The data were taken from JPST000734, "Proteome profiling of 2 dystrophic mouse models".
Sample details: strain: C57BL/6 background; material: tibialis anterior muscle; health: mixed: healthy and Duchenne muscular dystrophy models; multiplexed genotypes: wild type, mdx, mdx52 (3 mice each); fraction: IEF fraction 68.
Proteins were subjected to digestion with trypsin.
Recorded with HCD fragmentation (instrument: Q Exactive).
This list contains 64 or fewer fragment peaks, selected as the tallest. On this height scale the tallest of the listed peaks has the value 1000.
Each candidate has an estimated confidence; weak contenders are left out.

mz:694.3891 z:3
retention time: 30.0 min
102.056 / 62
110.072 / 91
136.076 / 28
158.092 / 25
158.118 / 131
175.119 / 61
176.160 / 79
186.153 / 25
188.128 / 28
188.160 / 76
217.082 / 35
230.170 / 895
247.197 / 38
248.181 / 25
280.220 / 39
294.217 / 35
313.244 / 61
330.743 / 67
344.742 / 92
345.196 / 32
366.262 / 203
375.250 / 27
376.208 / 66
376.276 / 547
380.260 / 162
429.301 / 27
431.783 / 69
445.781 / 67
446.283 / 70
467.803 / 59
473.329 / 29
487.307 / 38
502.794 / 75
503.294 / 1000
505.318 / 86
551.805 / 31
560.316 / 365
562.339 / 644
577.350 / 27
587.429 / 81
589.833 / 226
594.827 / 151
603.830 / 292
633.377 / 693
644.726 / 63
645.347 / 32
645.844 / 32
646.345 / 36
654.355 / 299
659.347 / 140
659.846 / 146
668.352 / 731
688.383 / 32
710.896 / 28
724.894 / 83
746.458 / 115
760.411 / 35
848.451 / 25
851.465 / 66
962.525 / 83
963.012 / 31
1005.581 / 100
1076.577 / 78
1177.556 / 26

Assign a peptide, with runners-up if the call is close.
#1 (+229.16)-K(+229.16)TAMDNSEIAGEK(+229.16) [0.99]

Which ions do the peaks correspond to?
376.276 → y1
505.318 → y2
562.339 → y3
633.377 → y4
746.458 → y5
1076.577 → y8
587.429 → b1
294.217 → b1^2
344.742 → b2^2
380.260 → b3^2
445.781 → b4^2
1005.581 → b5
503.294 → b5^2
560.316 → b6^2
603.830 → b7^2
668.352 → b8^2
724.894 → b9^2
760.411 → b10^2
487.307 → y2-18
551.805 → b6-17^2
594.827 → b7-18^2
659.347 → b8-18^2
659.846 → b8-17^2
688.383 → parent-18^3
217.082 → internal SE
102.056 → immonium E
230.170 → cleaved tag
446.283 → b4^2 isotope

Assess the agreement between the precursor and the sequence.
Calc. m/z 694.3887, error +0.6 ppm.